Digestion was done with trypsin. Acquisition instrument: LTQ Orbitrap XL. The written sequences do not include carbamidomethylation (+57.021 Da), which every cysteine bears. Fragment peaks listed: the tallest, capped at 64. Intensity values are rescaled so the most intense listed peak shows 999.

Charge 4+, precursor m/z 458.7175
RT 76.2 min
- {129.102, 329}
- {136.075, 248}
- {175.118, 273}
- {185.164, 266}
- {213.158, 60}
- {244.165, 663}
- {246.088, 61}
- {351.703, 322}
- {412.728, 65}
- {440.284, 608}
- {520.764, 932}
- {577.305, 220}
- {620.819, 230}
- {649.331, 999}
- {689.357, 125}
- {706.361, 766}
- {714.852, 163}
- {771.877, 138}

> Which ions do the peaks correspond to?
649.33 -> y12 2+; 520.76 -> y9 2+; 175.12 -> y1; 620.82 -> y11 2+; 577.31 -> y10 2+; 714.85 -> y13 2+; 771.88 -> y14 2+; 412.73 -> y7 2+; 246.09 -> int(MN)

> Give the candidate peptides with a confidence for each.
1. ASMNMGSLSEAHREGVR, probability 99%

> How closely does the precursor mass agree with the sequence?
Computed m/z 458.7189, giving -3.1 ppm error.

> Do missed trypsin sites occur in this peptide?
Uncut after R13; total 1.

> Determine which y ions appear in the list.
y1, y7, y9, y10, y11, y12, y13 and y14.